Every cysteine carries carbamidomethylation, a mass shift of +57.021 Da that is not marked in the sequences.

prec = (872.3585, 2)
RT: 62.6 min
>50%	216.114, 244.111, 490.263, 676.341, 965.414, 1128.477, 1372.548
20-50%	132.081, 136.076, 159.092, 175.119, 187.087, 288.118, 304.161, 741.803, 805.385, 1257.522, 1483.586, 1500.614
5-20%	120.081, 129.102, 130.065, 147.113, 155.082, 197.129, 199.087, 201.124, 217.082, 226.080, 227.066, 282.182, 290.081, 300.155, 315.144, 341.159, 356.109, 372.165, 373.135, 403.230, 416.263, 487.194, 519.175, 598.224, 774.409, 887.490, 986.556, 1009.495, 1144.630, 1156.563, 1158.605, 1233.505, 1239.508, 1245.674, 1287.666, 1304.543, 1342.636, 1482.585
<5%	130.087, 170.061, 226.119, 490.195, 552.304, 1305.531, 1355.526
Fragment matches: 136.076 is immonium Y | 159.092 is immonium W | 175.119 is y1 | 216.114 is a2 | 244.111 is b2 | 290.081 is internal CE | 304.161 is y2 | 315.144 is internal WQ | 372.165 is b3 | 373.135 is internal QDE | 403.230 is y3 | 487.194 is b4 | 490.263 is y4 | 598.224 is b5-H2O | 676.341 is y5 | 741.803 is y11-H2O^2 | 805.385 is y6 | 965.414 is y7 | 1128.477 is y8 | 1239.508 is y9-H2O | 1257.522 is y9 | 1355.526 is y10-NH3 | 1372.548 is y10 | 1482.585 is y11-H2O | 1483.586 is y11-NH3 | 1500.614 is y11
Candidate: GWQDEYCEWSVER (99%)
PTMs: only the fixed ones
Elemental formula: C76H102N20O26S
Precursor mass error: +1.7 ppm
Matched intensity: 71%
Bond coverage: 11 of 12
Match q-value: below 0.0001
Observed mass: 1742.702 Da
Residues the ladder does not order: G1-W2
Likely also present: VTVAETGTVLSVGDGIAR [z=2] - 201.124 is b2 | 416.263 is y4 | 774.409 is y8 | 887.490 is y9 | 1144.630 is y12 | 1245.674 is y13

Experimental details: Origin (species): Myxococcus xanthus DK 1622. Experimental condition: strain: DK1622 derivative. Proteins were digested with trypsin. Instrument = Q Exactive.